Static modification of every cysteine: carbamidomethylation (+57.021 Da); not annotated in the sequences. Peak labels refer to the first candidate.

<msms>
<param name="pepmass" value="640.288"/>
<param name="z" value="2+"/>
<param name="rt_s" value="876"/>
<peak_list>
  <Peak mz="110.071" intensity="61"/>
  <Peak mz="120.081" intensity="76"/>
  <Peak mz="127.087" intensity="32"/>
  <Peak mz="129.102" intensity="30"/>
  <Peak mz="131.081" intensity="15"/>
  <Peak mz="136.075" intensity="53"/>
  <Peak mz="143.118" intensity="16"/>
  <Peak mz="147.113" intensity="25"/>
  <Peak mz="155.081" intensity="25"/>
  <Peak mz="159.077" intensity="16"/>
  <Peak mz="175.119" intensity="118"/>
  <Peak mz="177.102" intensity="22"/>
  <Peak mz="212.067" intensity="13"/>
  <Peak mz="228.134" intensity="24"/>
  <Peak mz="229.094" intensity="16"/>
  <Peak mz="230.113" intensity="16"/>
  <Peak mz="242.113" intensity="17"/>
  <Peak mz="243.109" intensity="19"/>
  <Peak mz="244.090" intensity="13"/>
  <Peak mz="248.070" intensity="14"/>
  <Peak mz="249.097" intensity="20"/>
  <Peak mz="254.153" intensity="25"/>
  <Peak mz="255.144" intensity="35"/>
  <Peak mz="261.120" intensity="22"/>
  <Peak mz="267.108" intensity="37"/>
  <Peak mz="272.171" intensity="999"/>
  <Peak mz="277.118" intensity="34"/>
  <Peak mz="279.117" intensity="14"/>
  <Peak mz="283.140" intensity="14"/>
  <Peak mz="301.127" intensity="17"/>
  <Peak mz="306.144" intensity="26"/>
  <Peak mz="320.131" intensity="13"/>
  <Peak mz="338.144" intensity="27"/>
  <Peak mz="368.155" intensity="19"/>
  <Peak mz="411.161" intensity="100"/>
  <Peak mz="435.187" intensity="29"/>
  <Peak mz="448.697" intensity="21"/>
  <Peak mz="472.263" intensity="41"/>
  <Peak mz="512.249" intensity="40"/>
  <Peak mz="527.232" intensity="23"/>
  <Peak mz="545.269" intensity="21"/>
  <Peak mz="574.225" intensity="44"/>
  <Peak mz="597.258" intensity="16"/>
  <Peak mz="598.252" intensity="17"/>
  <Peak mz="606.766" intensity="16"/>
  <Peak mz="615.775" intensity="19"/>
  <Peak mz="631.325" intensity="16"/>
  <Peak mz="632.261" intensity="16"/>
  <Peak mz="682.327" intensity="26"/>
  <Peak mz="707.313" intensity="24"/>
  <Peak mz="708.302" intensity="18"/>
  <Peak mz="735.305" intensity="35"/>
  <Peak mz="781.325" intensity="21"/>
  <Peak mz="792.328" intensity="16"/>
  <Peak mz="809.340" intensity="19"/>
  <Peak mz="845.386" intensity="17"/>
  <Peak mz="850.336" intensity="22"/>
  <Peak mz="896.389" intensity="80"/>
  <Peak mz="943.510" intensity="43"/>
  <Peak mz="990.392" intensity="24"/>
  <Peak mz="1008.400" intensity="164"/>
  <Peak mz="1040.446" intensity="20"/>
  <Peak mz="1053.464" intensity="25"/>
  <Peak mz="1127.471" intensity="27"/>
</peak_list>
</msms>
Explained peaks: 272.171: y2, 1008.400: b9, 175.119: y1, 411.161: int(HGTD), 120.081: imm F, 110.071: imm H, 136.075: imm Y, 735.305: b6, 255.144: y2-NH3, 277.118: int(FE), 435.187: b4, 306.144: b3, 682.327: y6, 707.313: a6, 990.392: b9-H2O, 545.269: y5, 368.155: b6++, 301.127: int(YH), 845.386: y7, 598.252: b5, 159.077: b2, 792.328: b7, 131.081: a2
Match: SAFEYHGTDPR, 99%
Formula: C56H78N16O19
Bonds covered: 8 of 10

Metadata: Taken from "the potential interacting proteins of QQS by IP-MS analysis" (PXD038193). Biological source: Arabidopsis thaliana. Experimental condition: material: anthers; time: flower stage 12-15; genotype: QQS overexpression (35S:QQS-Flag); extract: anti-FLAG immunoprecipitation. Proteolysis was carried out with trypsin. MS2 spectra: HCD, acquired on LTQ.